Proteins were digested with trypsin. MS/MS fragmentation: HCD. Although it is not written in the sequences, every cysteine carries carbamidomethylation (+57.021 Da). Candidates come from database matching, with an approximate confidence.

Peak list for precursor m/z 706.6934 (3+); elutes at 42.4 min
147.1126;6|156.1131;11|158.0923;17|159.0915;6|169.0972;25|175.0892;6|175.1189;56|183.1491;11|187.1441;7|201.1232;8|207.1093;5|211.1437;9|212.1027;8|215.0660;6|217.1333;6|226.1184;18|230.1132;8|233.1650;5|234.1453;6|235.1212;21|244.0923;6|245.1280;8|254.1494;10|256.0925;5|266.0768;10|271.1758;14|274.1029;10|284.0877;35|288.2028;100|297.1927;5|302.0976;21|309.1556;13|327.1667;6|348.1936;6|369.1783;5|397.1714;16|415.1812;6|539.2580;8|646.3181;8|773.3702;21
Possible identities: {"NYVEINEGSLLLPHYNSR": "weak"}
Precursor neutral mass: 2117.058 Da
Interpreted peaks: 158.0923 [y1-17] | 175.1189 [y1] | 245.1280 [y2-17] | 539.2580 [y4] | 773.3702 [y6]